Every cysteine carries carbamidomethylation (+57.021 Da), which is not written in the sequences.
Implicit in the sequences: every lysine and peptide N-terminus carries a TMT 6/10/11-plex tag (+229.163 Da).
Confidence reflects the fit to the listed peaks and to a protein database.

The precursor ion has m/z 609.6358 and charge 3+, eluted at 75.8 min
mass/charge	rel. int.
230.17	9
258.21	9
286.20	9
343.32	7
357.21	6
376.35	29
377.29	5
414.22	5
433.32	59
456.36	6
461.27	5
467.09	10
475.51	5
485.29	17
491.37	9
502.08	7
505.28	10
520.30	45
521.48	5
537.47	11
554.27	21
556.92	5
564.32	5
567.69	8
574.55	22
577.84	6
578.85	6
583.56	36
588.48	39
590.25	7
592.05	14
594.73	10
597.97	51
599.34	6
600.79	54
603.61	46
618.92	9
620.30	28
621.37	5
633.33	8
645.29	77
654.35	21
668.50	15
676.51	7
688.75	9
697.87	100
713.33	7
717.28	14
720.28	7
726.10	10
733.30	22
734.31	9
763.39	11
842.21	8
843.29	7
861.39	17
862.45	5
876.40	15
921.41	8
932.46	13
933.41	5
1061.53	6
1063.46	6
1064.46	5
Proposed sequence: GCCQDAWSLSGK 99%
Modified residues: only the fixed ones
Formula: C71[13C]8H125N19[15N]2O24S2
Theoretical neutral mass: 1825.8857 Da
Precursor mass error: -0.1 ppm
Explained intensity: 48%
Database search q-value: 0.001
Neutral mass: 1825.886 Da
Order not shown by the fragments: G1-A6
Ion assignments: 376.35: y1 | 377.29: y1 isotope | 433.32: y2 | 461.27: b6 2+ | 520.30: y3 | 521.48: y3 isotope | 554.27: b7 2+ | 597.97: b8 2+ | 603.61: prec-H2O 3+ | 633.33: y4 | 645.29: b9-H2O 2+ | 654.35: b9 2+ | 688.75: b10-H2O 2+ | 697.87: b10 2+ | 717.28: b4-H2O or b11-H2O 2+ | 720.28: y5 | 921.41: b6

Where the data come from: The sample was taken from Mus musculus. The digesting enzyme was trypsin. The method of fragmentation was CID. Fragments were measured at unit resolution, so match them within 0.5 m/z.